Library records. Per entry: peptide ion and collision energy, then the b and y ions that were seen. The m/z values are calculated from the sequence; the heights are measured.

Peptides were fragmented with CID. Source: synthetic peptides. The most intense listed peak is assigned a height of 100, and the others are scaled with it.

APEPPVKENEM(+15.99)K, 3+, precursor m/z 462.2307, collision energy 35
169.097 10 b2
294.148 7 y2
298.140 15 b3
397.689 5 y6(2+)
495.750 15 y8(2+)
537.234 2 y4
544.276 100 y9(2+)
546.272 5 b10(2+)
591.314 5 b6
608.798 66 y10(2+)
657.324 29 y11(2+)
666.276 2 y5

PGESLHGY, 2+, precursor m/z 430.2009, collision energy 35
155.081 18 b2
182.081 28 y1
239.103 42 y2
284.124 31 b3
288.642 1 y5(2+)
311.153 100 b6(2+)
339.664 96 b7(2+)
353.164 5 y6(2+)
371.156 9 b4
376.162 39 y3
381.674 7 y7(2+)
484.240 22 b5
489.246 8 y4
576.278 31 y5
621.299 67 b6
678.321 14 b7
705.320 34 y6
762.342 87 y7

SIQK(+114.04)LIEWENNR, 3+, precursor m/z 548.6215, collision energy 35
175.119 2 y1
201.123 10 b2
202.106 1 y3(2+)
289.162 6 y2
329.182 7 b3
342.706 3 b5(2+)
359.667 20 y5(2+)
399.248 9 b6(2+)
403.205 14 y3
424.188 12 y6(2+)
463.769 19 b7(2+)
480.730 15 y7(2+)
532.247 23 y4
537.272 22 y8(2+)
556.809 3 b8(2+)
571.320 4 b4
621.330 17 b9(2+)
658.341 33 y9(2+)
678.351 2 b10(2+)
684.404 34 b5
718.327 18 y5
722.371 100 y10(2+)
735.373 1 b11(2+)
797.488 12 b6
847.369 9 y6
926.531 8 b7

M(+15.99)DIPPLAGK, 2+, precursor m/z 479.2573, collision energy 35
204.134 3 y2
263.070 19 b2
275.171 4 y3
291.684 2 y6(2+)
348.226 4 y7(2+)
376.154 60 b3
473.206 4 b4
485.308 2 y5
582.361 100 y6
683.343 2 b6
695.445 10 y7
754.380 5 b7
810.472 2 y8
811.402 1 b8

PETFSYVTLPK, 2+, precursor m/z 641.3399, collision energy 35
227.103 23 b2
244.166 19 y2
328.150 12 b3
357.250 7 y3
458.297 13 y4
475.219 6 b4
477.768 3 y8(2+)
528.292 9 y9(2+)
557.366 16 y5
562.251 12 b5
592.814 8 y10(2+)
720.429 17 y6
725.314 8 b6
807.461 43 y7
824.383 9 b7
925.430 5 b8
954.529 33 y8
1038.514 12 b9
1055.577 100 y9
1135.567 3 b10
1184.620 12 y10